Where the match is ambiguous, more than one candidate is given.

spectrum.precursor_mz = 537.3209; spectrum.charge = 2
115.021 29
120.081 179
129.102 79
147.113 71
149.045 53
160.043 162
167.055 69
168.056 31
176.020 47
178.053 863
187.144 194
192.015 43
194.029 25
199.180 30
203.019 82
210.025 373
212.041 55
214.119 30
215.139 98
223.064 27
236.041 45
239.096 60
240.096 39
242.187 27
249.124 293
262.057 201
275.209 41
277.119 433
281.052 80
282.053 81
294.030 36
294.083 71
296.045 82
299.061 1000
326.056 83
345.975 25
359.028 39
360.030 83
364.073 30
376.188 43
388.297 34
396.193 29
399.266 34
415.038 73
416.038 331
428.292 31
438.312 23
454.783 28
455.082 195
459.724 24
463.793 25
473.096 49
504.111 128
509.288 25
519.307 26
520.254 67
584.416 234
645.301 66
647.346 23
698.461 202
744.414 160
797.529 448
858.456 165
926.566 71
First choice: FEVNPVLKK, probability 99%
Modified residues: none; Elemental formula: C51H84N12O13; Mass error: -0.8 ppm; Explained intensity: 29%; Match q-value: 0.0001; Protein: CTP synthase 1 (Ctps1, P70698); Position in protein: 482-490; Precursor neutral mass: 1072.627 Da; Stretches of unproven order: P5-V6
Marked peaks:
120.08,Imm-F
129.10,y1-H2O
147.11,y1
249.12,a2
275.21,y2
277.12,b2
376.19,b3
388.30,y3
399.27,y7++
438.31,internal PVLK
454.78,y8-H2O++
463.79,y8++
584.42,y5
698.46,y6
797.53,y7
926.57,y8

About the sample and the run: Sample origin: Mus musculus. Recorded for this sample: strain: GC-1 spermatogonial cell line; material: cell lysate; extract: anti-Flag immunoprecipitation, in-gel digest. Proteins were proteolysed with trypsin. The data come from Orbitrap Fusion Lumos. The software merged each recognised isotope cluster into one peak at charge 1.